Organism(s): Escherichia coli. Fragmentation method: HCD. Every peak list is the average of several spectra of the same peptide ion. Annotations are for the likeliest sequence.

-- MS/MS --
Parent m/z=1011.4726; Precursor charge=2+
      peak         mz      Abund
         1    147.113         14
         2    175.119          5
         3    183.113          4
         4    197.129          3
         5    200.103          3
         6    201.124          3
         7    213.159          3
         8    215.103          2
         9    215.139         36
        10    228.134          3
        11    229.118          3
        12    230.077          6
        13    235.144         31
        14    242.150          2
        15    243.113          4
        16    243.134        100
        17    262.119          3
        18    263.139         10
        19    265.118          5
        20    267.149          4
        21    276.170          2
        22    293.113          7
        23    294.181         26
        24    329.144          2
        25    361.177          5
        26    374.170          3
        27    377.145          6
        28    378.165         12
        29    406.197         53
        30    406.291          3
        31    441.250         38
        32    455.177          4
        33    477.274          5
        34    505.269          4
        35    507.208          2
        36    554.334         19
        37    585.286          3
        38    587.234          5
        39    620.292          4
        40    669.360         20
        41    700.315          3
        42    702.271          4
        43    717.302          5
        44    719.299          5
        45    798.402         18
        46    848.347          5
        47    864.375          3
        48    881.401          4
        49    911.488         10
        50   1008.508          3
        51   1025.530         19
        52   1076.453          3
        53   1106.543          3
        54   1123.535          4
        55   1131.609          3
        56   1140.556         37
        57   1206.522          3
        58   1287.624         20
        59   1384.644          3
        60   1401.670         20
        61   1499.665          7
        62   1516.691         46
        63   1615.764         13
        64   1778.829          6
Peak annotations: y1 147.113, y2 294.181, y3 441.250, y4 554.334, y5 669.360, y6 798.402, y7 911.488, y8 1025.530, y9 1140.556, y10 1287.624, b2 243.134, b3 406.197, b4 505.269, b5 620.292, y2-H2O 276.170, y8-NH3 1008.508, y9-NH3 1123.535, y11-H2O 1384.644, y12-H2O 1499.665, y14-H2O++ 881.401, b6-H2O 717.302, b7-H2O 864.375, b10-H2O 1206.522, a2 215.139, a4 477.274, internal DI-CO 201.124, internal VD 215.103, internal NL 228.134, internal DI 229.118, internal DN 230.077, internal YV-CO 235.144, internal YV 263.139, internal EY-CO 265.118, internal EY 293.113, internal FDN 377.145, internal YVD 378.165, internal EYVD 507.208
ID: LEYVDN[+0.9840]FDNLEDIFFK [0.99]
Modified residues: deamidation on N6; Elemental formula: C95H132N18O31; Calculated mass: 2020.9306 Da; Intensity explained: 77%; Protein match: 5-amino-6-(5-phospho-D-ribitylamino)uracil phosphatase YbjI (ybjI, P75809); Position in protein: 133-148